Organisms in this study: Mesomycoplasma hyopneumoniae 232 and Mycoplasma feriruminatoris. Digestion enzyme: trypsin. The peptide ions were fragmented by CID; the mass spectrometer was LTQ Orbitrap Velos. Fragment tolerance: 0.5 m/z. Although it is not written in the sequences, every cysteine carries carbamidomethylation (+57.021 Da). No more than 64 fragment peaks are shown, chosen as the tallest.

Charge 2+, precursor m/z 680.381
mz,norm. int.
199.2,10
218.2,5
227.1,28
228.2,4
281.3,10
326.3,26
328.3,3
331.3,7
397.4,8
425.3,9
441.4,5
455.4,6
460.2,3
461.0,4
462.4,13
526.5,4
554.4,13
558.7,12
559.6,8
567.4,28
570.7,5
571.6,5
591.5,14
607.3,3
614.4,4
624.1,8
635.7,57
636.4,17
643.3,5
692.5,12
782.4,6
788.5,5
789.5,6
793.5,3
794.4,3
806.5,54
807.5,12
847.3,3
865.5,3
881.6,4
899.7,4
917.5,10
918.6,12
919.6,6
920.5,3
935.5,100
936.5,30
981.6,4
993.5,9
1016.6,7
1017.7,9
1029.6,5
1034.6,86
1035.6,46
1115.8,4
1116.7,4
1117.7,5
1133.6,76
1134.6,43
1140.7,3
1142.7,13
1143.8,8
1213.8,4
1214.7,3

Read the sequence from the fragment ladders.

Precursor neutral mass is 1358.747 Da (m/z 680.381, charge state 2+).

Here is the y series, read from the C-terminus and starting from water plus a proton (19.018):
y2 218.2: +199.2 = possibly A + K/Q
y3 331.3: +113.1 = L/I
y4 462.4: +131.1 = M
y5 591.5: +129.1 = E
y6 692.5: +101.0 = T
y7 806.5: +114.0 = N
y8 935.5: +129.0 = E
y9 1034.6: +99.1 = V
y10 1133.6: +99.0 = V
From the last y ion to the whole peptide (MH+): 226.2 = possibly E + P, or L/I + L/I

Starting from a proton (1.007), the b series reads from the N-terminus:
b2 227.1: +226.1 = possibly E + P, or L/I + L/I
b3 326.3: +99.2 = V
b4 425.3: +99.0 = V
b5 554.4: +129.1 = E
b(n) 1029.6: +475.2 = an open gap
b(n) 1142.7: +113.1 = L/I
b(n) 1213.8: +71.1 = A
What remains between the final b ion and the whole peptide (MH+, less water)? 127.9 = K/Q

Partial sequence: [226.1]VVENTEMLA(K/Q). I and L are not distinguished.

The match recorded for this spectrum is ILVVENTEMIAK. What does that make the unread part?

IL weighs 226.168, for the gap of 226.1.
The whole peptide comes to 1358.748 Da, against 1358.747 measured.

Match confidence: almost certain
Ion assignments: {"199.2": "a2", "218.2": "y2", "227.1": "b2", "326.3": "b3", "331.3": "y3", "397.4": "a4", "425.3": "b4", "462.4": "y4", "526.5": "a5", "554.4": "b5", "567.4": "y10²⁺", "591.5": "y5", "624.1": "y11²⁺", "692.5": "y6", "788.5": "y7-H2O", "789.5": "y7-NH3", "806.5": "y7", "807.5": "y7 M+1", "881.6": "b8-NH3", "917.5": "y8-H2O", "935.5": "y8", "936.5": "y8 M+1", "1016.6": "y9-H2O", "1029.6": "b9", "1034.6": "y9", "1035.6": "y9 M+1", "1133.6": "y10", "1134.6": "y10 M+1", "1142.7": "b10", "1143.8": "b10 M+1", "1213.8": "b11", "1214.7": "b11 M+1"}